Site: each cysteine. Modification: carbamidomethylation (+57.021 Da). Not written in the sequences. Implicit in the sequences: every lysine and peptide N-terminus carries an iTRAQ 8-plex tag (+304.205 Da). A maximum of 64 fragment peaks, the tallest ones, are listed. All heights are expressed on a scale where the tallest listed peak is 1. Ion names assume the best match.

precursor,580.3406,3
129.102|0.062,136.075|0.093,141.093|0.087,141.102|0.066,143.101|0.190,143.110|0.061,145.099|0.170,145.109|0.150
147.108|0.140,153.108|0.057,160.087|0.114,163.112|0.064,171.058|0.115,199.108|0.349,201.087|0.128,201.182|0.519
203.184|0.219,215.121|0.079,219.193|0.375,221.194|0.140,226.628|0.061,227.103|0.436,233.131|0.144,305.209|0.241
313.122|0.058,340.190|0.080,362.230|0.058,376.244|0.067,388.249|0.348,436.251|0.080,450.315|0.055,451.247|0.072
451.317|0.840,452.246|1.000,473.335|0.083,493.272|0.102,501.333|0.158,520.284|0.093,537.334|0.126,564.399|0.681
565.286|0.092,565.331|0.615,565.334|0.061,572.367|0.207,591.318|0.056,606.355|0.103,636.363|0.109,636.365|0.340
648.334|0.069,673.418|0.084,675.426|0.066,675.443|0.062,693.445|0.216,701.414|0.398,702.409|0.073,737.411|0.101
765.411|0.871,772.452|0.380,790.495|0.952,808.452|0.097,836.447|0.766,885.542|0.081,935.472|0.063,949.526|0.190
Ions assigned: 451.32 is y1, 564.40 is y2, 693.45 is y3, 790.50 is y4, 452.25 is b1, 565.33 is b2, 636.37 is b3, 765.41 is b4, 836.45 is b5, 949.53 is b6, 675.43 is y3-H2O, 501.33 is b2-CH4SO, 572.37 is b3-CH4SO, 701.41 is b4-CH4SO, 772.45 is b5-CH4SO, 537.33 is a2, 737.41 is a4, 808.45 is a5, 199.11 is int PE-CO, 201.09 is int AE, 227.10 is int PE, 305.21 is cleaved tag
Best hit: M[Oxidation]IAEAIPELK
Reliability: confident, 99%
Formula: C64[13C]14H135N17[15N]2O22S
Monoisotopic mass: 1738.0160 Da
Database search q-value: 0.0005
Protein: Malate dehydrogenase, mitochondrial (Mdh2, P08249)
Neutral mass: 1738.000 Da
Stretches of unproven order: none

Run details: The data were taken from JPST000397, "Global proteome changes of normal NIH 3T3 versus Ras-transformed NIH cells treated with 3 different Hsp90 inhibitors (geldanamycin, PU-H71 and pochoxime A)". Biological source: Mus musculus. Experimental condition: material: cultured fibroblast cells; time: 24 h treatment; medium: DMEM with 10% fetal bovine serum; mixed in run: normal NIH-3T3 and Ras-transformed NIH-3T3 cells treated with vehicle (DMSO), geldanamycin, PU-H71 or pochoxime A. Proteolysis: trypsin. Analysis was carried out on TripleTOF 5600.